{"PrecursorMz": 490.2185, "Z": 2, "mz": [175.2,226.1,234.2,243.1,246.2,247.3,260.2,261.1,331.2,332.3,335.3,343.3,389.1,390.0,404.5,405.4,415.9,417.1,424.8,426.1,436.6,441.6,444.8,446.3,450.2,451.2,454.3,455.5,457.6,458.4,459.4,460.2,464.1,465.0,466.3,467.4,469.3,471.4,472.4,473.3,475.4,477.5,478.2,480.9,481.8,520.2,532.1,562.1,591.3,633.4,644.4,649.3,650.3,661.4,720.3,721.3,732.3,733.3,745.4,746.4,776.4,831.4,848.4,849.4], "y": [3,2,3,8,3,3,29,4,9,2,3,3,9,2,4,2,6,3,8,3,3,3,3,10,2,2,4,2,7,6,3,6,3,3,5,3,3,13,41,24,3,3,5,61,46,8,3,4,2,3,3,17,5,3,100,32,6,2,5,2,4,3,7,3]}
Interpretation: MQAEMNQK 0.99
Calculated monoisotopic mass: 978.4263 Da | Precursor mass error: -3.9 ppm | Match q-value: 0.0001 | Stretches of unproven order: N6-K8
Annotation:
243.1: b2-NH3
260.2: b2
331.2: b3
389.1: y3
390.0: y3 isotope
460.2: b4
480.9: parent-H2O++
520.2: y4
591.3: b5
649.3: y5
650.3: y5 isotope
720.3: y6
721.3: y6 isotope
831.4: y7-NH3
848.4: y7
849.4: y7 isotope

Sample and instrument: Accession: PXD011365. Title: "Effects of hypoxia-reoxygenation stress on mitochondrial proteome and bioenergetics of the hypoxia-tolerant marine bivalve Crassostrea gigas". Derived from Magallana gigas. Sample details: material: gill mitochondria; extract: phosphoprotein-enriched mitochondrial proteins. Digestion: trypsin. Expect fragment mass errors of up to 0.5 m/z.